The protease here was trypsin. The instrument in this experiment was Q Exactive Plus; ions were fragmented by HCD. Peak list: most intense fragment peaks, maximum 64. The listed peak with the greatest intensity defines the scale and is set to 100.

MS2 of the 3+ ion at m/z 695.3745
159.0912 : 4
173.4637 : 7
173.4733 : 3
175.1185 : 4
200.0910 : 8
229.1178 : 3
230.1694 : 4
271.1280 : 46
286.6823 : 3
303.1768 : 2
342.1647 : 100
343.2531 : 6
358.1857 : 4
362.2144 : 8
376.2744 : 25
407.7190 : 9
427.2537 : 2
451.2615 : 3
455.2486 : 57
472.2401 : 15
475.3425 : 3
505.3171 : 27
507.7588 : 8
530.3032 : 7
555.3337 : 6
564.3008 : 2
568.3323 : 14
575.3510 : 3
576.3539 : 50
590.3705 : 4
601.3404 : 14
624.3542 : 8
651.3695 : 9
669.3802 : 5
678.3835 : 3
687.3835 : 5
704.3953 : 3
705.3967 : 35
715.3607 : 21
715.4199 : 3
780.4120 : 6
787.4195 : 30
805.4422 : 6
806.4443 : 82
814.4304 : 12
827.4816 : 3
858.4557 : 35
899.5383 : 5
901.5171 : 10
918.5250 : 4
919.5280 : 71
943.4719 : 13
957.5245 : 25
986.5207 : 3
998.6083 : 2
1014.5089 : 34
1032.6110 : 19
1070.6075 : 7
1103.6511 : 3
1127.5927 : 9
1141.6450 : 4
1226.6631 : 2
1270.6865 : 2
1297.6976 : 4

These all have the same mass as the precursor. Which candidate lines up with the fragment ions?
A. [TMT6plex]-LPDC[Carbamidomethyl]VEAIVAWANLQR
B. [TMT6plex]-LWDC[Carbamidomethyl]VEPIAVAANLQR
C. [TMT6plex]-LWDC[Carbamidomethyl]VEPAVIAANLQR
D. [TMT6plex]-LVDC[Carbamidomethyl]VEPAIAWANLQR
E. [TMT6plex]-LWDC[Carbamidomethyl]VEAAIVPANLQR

Answer: A
Matched b and y ions stand at 19 for A, 5 for B, 5 for C, 9 for D and 5 for E.

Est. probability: 0.99
Peaks accounted for: 175.1185 y1 | 303.1768 y2 | 530.3032 y4 | 601.3404 y5 | 787.4195 y6 | 858.4557 y7 | 957.5245 y8 | 1070.6075 y9 | 1141.6450 y10 | 1270.6865 y11 | 343.2531 b1 | 555.3337 b3 | 715.3607 b4 | 814.4304 b5 | 943.4719 b6 | 1014.5089 b7 | 1127.5927 b8 | 1226.6631 b9 | 1297.6976 b10 | 986.5207 a7 | 159.0912 W immonium | 230.1694 tag ion